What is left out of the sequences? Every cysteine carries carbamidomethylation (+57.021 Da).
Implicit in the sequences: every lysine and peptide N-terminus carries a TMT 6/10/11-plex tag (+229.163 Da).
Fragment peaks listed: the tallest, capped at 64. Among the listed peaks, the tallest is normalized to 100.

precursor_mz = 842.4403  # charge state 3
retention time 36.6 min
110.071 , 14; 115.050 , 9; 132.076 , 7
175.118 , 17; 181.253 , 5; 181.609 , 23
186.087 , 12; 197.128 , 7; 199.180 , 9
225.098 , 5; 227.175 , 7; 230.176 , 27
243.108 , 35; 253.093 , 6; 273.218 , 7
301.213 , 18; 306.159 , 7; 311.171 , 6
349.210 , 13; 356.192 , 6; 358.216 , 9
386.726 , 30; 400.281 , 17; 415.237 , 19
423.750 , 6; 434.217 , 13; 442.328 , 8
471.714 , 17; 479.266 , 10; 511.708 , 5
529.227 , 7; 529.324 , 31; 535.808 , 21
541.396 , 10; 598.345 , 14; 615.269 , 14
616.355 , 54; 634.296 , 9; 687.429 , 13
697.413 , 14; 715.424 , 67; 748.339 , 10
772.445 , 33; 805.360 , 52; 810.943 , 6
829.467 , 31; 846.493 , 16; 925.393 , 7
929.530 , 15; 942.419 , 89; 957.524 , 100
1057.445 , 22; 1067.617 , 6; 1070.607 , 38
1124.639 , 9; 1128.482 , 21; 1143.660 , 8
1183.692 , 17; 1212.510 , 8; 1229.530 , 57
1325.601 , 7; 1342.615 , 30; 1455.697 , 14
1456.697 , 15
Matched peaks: 110.071 [Imm-H], 115.050 [int GG], 175.118 [y1], 186.087 [int GQ], 199.180 [int LL-CO], 225.098 [int DH-CO], 227.175 [int LL], 243.108 [int GGQ], 253.093 [int DH], 306.159 [y2], 356.192 [int GGQL], 434.217 [y3], 471.714 [y8++], 529.227 [y9++], 598.345 [b4-H2O], 615.269 [y11++], 616.355 [b4], 634.296 [y5], 697.413 [b5-H2O], 715.424 [b5], 748.339 [y6], 772.445 [b6], 805.360 [y7], 829.467 [b7], 925.393 [y8-NH3], 929.530 [a8], 942.419 [y8], 957.524 [b8], 1057.445 [y9], 1070.607 [b9], 1128.482 [y10], 1183.692 [b10], 1212.510 [y11-NH3], 1229.530 [y11], 1325.601 [y12-NH3], 1342.615 [y12], 1455.697 [y13], 1456.697 [y13 isotope]
Proposed peptides:
- AVESVGGQLLITADHGNAEQMR (almost certain, 99%)
Mods: only the fixed ones
Chemical formula: C103[13C]4H178N31[15N]O36S
Theoretical neutral mass: 2524.2907 Da
Backbone bonds with an ion: 17 of 21
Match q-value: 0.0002
Source protein: 2,3-bisphosphoglycerate-independent phosphoglycerate mutase (gpmI, Q8XDE9)
Protein positions: 431-452
Precursor neutral mass: 2524.299 Da
Order not shown by the fragments: A1-S4, A18-E19

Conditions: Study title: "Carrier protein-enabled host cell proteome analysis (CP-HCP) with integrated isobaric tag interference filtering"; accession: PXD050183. The sample was prepared from Escherichia coli. Recorded for this sample: strain: DH5-alpha; material: cell lysate digest; medium: LB broth. Enzymatic digestion was performed using trypsin. Instrument and fragmentation method: Orbitrap Fusion, HCD.